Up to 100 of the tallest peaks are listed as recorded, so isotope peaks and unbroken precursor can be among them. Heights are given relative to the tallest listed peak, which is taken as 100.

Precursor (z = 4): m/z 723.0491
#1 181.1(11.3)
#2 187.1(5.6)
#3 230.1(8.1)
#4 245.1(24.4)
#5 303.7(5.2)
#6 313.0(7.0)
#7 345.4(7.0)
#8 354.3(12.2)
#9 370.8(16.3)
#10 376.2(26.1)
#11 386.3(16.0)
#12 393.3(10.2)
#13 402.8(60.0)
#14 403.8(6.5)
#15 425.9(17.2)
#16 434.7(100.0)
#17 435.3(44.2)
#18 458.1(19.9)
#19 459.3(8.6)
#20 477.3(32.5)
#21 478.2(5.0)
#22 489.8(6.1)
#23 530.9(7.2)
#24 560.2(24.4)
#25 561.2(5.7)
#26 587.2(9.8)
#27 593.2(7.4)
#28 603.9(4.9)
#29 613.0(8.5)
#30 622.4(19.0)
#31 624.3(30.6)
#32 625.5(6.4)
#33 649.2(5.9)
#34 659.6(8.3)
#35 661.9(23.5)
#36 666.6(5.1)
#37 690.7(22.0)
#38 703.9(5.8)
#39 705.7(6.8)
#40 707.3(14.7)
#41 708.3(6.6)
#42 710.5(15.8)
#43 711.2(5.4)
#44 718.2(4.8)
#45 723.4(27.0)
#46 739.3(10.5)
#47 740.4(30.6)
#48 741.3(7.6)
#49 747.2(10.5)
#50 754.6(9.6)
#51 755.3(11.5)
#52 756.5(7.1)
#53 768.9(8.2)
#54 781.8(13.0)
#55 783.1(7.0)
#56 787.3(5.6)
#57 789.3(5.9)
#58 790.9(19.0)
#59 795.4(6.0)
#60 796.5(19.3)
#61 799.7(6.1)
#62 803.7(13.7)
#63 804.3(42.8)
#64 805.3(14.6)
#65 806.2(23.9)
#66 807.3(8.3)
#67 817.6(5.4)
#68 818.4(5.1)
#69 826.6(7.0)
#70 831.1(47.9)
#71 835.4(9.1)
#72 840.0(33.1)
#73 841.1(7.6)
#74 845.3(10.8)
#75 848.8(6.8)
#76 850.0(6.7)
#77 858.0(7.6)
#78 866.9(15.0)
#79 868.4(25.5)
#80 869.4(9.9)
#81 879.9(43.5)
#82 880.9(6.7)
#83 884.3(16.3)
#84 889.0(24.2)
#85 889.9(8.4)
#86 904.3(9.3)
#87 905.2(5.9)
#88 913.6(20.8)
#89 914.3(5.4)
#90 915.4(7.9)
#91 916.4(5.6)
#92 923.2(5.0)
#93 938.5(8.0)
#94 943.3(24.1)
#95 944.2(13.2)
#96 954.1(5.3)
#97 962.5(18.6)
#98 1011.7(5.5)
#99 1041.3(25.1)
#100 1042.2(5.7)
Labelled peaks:
- y1 +K[TMT6plex], 376.2
- y2 +T, 477.3
- y3 +M[Oxidation], 624.3
- y5 +PM[Oxidation], 868.4
- y5 2+, 434.7
- y10 2+, 707.3
- b1 +[TMT6plex]-Y, 393.3
- b5, 789.3
- b6 +D, 904.3
- b7 +H, 1041.3
- b11 2+, 739.3
- b12 2+ +E, 803.7
- b6-H3PO4, 806.2
- b7-H3PO4, 943.3
- b10-H3PO4 2+, 661.9
- b13-H2O 2+, 845.3
- b14-H3PO4 2+, 848.8
- b15-H2O 2+, 938.5
- b16-H3PO4 2+, 962.5
- y2 isotope, 478.2
- y3 isotope, 625.5
- b6-H3PO4 isotope, 807.3
- y5 isotope, 869.4
- b6 isotope, 905.2
- b7-H3PO4 isotope, 944.2
- b7 isotope, 1042.2
Sequence: [TMT6plex]-YGGDS[Phospho]DHPS[Phospho]DGETSVQPM[Oxidation]M[Oxidation]TK[TMT6plex] (firm, 98%)
Calculated monoisotopic mass: 2888.1689 Da; Share of listed intensity explained: 32%; Organism: Homo sapiens

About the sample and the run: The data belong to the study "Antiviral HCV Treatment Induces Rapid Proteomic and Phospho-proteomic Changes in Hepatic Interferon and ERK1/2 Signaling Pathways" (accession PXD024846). Organism(s): Homo sapiens. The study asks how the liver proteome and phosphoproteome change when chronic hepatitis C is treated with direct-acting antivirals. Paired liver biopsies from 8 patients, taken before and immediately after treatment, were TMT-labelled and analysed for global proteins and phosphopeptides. Experimental condition: material: liver biopsy; clinical group: chronic hepatitis C virus infection; treatment: before and after direct-acting antiviral therapy mixed in TMT plex. The peptides were measured on Orbitrap Fusion. Fragment tolerance: 0.5 m/z.